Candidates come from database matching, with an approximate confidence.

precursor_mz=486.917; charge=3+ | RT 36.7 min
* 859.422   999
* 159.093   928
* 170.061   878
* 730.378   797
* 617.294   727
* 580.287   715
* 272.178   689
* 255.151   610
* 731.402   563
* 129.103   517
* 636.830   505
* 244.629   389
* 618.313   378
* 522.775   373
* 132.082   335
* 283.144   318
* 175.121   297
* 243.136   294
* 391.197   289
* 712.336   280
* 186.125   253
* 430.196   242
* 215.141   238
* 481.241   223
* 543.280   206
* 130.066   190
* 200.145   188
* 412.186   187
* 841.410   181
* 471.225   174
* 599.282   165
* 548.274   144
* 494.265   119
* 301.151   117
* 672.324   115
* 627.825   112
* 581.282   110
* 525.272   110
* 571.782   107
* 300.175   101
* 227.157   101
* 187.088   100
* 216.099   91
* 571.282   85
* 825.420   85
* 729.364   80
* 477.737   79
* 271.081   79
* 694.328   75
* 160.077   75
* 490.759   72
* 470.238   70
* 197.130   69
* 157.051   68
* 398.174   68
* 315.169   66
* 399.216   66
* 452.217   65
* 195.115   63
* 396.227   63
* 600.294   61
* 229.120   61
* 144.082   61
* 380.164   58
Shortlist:
1. WLDGKEIEPSER: 99%
Calculated monoisotopic mass: 1457.7151 Da
Matched intensity: 62%
Protein match: Dynein axonemal assembly factor 11 (DNAAF11, Q86X45)
Residues: 144-155
Taxon: Homo sapiens
Labelled peaks: 159.093 immonium W, 175.121 y1, 186.125 internal-GK, 215.141 internal-EI-CO, 229.120 internal-LD, 243.136 internal-EI, 244.629 y4 2+, 272.178 a2, 300.175 b2, 301.151 internal-DGK, 315.169 internal-GKE, 391.197 y3, 430.196 internal-DGKE, 470.238 y4-H2O, 471.225 y4-NH3, 477.737 b8-NH3 2+, 481.241 parent-NH3 3+, 494.265 y8 2+, 522.775 y9 2+, 571.282 y10-H2O 2+, 571.782 y10-H2O 2+ iso1, 580.287 y10 2+, 599.282 y5-H2O, 617.294 y5, 627.825 y11-H2O 2+, 636.830 y11 2+, 712.336 b6-NH3, 729.364 b6, 730.378 y6, 825.420 b7-NH3, 841.410 y7-H2O, 859.422 y7

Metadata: Source organism: Homo sapiens. The peptides result from digestion with trypsin. Fragmentation method: HCD.